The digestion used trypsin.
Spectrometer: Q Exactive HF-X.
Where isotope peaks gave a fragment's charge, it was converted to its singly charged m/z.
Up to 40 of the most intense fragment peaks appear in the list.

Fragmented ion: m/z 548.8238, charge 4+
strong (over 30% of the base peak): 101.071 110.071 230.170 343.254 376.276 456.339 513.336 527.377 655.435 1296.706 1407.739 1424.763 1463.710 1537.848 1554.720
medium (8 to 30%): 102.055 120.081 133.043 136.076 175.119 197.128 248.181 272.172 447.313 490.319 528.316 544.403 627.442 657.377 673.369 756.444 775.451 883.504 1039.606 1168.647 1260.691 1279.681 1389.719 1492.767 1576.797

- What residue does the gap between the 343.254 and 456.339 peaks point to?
  They sit 113.085 apart, and that matches leucine or isoleucine (L/I) (residue mass 113.084).

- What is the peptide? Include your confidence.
  (+229.16)-LLAQIQQERPLC(+57.02)HK(+229.16)
ID confidence: 0.99

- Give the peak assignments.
  imm Q = 101.071; imm E = 102.055; imm H = 110.071; imm C(cam) = 133.043; tag ion = 230.170; b1 = 343.254; y1 = 376.276; b2 = 456.339; y2 = 513.336; b3 = 527.377; a4 = 627.442; b4 = 655.435; y3 = 673.369; y5 = 883.504; y6 = 1039.606; y7 = 1168.647; y8-NH3 = 1279.681; y8 = 1296.706; y9-NH3 = 1407.739; y9 = 1424.763; y10 = 1537.848